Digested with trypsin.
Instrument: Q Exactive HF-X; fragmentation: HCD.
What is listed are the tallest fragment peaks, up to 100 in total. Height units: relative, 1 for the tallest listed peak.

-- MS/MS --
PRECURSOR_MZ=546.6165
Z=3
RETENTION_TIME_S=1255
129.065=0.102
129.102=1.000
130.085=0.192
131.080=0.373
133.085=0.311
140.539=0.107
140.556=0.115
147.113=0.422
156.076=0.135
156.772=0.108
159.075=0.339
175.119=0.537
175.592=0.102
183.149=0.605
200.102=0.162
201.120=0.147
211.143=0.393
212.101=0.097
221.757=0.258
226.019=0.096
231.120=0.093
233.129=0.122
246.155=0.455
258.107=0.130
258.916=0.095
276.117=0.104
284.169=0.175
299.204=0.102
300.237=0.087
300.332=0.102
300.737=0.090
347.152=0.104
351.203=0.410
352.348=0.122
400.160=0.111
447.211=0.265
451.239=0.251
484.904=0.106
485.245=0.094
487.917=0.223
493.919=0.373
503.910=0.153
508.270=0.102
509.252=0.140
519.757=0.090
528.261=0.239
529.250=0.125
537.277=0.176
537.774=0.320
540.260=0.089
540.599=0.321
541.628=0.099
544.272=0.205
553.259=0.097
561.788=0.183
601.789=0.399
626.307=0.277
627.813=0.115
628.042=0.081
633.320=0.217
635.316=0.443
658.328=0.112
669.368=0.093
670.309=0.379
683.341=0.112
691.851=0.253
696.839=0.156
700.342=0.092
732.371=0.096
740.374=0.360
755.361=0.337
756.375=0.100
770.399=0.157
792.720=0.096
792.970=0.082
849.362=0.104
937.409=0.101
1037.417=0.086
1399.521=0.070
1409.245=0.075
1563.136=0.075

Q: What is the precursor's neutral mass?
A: Subtract 1.00728 from the m/z and multiply the result by 3: 1636.828 Da.

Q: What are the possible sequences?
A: KGIHDADAEARVEAR
ID confidence: 99%
Competing matches: none found

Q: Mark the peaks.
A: 175.119 y1, 246.155 y2, 258.107 internal ADA, 299.204 b3, 351.203 y6^2, 447.211 y12^3, 451.239 y8^2, 484.904 y13^3, 503.910 y14^3, 540.599 prec-H2O^3, 544.272 y10^2, 601.789 y11^2, 670.309 y12^2, 696.839 b13^2, 732.371 b14^2, 755.361 y14^2, 937.409 b9